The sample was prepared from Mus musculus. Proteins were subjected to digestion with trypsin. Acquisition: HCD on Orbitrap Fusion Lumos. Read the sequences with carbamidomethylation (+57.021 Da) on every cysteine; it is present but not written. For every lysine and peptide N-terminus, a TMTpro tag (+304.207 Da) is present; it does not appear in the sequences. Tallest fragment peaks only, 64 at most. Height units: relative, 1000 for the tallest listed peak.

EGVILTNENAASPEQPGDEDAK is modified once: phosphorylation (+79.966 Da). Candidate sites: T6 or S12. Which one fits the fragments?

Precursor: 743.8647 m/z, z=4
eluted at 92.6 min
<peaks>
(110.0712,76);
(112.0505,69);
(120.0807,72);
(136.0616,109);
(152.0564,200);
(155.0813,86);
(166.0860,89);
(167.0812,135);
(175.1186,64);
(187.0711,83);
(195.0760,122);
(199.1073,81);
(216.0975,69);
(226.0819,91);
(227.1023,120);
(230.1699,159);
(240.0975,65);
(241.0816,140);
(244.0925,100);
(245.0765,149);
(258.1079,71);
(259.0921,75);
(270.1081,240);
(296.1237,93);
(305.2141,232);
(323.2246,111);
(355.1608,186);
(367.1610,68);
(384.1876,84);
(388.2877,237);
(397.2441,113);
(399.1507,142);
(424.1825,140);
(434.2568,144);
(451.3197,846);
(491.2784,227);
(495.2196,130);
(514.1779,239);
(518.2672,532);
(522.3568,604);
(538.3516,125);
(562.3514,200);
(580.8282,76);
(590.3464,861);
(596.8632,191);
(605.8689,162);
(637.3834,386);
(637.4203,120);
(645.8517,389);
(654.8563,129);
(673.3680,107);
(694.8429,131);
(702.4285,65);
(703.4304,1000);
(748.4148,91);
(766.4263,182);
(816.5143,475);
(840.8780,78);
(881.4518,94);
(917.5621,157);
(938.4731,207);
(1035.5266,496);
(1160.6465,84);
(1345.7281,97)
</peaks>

The site of modification is S12; the peptide is EGVILTNENAAS(ph)PEQPGDEDAK. Supporting ion data: b6 at 917.5621, b8 at 1160.6465 and b10 at 1345.7281. Fit: S12, not T6.

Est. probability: 99%
Interpreted peaks:
| m/z | ion |
|---|---|
| 155.0813 | PG internal |
| 187.0711 | DA internal |
| 199.1073 | PE-CO internal |
| 216.0975 | TN internal |
| 226.0819 | NE-H2O internal |
| 227.1023 | PE internal |
| 240.0975 | EQ-H2O internal |
| 244.0925 | NE internal |
| 245.0765 | DE internal |
| 258.1079 | EQ internal |
| 270.1081 | PGD internal |
| 305.2141 | whole tag |
| 355.1608 | PEQ internal |
| 399.1507 | PGDE internal |
| 434.2568 | b1 |
| 451.3197 | y1 |
| 491.2784 | b2 |
| 514.1779 | PGDED internal |
| 518.2672 | y7++ |
| 522.3568 | y2 |
| 562.3514 | a3 |
| 590.3464 | b3 |
| 637.3834 | y3 |
| 703.4304 | b4 |
| 748.4148 | y4-H2O |
| 766.4263 | y4 |
| 816.5143 | b5 |
| 840.8780 | y13-H2O++ |
| 881.4518 | y5 |
| 917.5621 | b6 |
| 938.4731 | y6 |
| 1035.5266 | y7 |
| 1160.6465 | b8 |
| 1345.7281 | b10 |